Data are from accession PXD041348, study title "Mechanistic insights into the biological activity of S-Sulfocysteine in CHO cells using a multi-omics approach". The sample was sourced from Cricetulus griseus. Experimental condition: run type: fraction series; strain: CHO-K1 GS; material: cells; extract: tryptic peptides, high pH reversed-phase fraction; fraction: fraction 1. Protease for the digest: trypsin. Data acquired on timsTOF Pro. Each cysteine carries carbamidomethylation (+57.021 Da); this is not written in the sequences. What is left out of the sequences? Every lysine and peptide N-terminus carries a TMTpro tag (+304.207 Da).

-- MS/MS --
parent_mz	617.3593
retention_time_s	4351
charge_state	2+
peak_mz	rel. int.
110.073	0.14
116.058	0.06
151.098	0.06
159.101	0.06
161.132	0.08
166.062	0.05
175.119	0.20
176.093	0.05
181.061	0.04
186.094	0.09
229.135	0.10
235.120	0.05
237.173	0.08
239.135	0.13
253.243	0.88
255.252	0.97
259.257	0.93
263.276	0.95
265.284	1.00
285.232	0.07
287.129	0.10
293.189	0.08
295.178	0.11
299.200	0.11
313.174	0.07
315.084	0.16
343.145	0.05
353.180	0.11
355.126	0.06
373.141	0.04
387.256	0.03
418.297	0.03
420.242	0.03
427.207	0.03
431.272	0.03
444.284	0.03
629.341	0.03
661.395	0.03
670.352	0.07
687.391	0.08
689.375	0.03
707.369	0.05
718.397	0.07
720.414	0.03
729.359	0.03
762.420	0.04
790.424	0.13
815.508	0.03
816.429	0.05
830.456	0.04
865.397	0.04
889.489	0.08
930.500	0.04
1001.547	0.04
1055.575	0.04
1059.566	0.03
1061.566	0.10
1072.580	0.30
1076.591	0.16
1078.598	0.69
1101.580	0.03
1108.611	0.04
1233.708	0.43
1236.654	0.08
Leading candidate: LENEVVAR
Conf.: very likely
PTMs: only the fixed ones
Calculated monoisotopic mass: 1232.7049 Da
Error: -0.7 ppm
Matched intensity: 11%
Backbone bonds with an ion: 6 of 7
From protein: Chromodomain-helicase-DNA-binding protein 8 (CHD8, A0A061IJY5)
Species: Cricetulus griseus
Precursor neutral mass: 1232.704 Da
Stretches of unproven order: V6-A7
Annotation: 175.119 (y1) | 418.297 (b1) | 661.395 (b3) | 670.352 (y6-NH3) | 687.391 (y6) | 790.424 (b4) | 816.429 (y7) | 889.489 (b5) | 1233.708 (p)